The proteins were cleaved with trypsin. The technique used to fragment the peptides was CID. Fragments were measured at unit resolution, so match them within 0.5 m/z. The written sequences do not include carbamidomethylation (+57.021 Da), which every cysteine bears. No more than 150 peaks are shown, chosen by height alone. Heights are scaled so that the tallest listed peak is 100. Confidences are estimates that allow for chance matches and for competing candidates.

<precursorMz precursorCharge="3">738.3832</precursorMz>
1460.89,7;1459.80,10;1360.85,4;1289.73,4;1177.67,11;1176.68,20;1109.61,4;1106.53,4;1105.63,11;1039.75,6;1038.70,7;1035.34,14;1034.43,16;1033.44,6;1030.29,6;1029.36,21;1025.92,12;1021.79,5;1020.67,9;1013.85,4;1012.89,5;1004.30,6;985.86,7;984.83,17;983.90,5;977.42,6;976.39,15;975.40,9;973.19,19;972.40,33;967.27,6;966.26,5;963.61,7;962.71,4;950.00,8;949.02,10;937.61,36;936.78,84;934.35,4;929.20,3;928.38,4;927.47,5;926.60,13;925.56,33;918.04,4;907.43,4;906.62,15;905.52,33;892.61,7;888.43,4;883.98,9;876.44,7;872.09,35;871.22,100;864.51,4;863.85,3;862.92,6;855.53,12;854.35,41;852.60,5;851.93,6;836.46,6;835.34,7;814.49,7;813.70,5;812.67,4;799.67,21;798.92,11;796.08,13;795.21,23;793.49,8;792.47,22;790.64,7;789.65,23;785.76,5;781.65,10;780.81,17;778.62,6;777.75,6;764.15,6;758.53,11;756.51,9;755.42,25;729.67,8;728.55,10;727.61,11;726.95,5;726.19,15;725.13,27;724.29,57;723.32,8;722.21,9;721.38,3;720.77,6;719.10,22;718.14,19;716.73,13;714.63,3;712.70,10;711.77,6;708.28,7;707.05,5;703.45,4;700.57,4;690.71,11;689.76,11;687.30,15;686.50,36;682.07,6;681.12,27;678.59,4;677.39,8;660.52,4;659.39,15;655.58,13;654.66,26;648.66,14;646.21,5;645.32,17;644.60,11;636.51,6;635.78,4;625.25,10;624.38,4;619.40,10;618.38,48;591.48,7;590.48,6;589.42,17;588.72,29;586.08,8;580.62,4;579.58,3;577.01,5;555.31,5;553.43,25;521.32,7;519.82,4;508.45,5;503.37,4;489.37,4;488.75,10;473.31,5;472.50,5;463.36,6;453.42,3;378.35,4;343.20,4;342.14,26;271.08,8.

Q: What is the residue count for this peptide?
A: A total of 20 residues.

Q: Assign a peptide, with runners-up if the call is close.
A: RNAMYQAAHHQFVASALAVK, 0.99

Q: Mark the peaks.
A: [(871.22, "y16++"), (936.78, "y17++"), (618.38, "b5-H2O"), (686.50, "y19+++"), (972.40, "y18++"), (905.52, "y9"), (342.14, "b3"), (654.66, "y12++ or b11++"), (789.65, "y15++"), (1029.36, "y19++"), (984.83, "b18++"), (1034.43, "b19++"), (906.62, "y9 isotope"), (659.39, "y7"), (648.66, "y18+++"), (689.76, "y13++ or b19+++"), (758.53, "y8"), (949.02, "b17++"), (619.40, "b5-H2O isotope"), (271.08, "b2"), (835.34, "b7"), (1033.44, "y10"), (473.31, "b4"), (660.52, "y7 isotope")]

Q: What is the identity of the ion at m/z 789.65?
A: m/z 789.65 is y15++: the last 15 residues (QAAHHQFVASALAVK), charge 2+.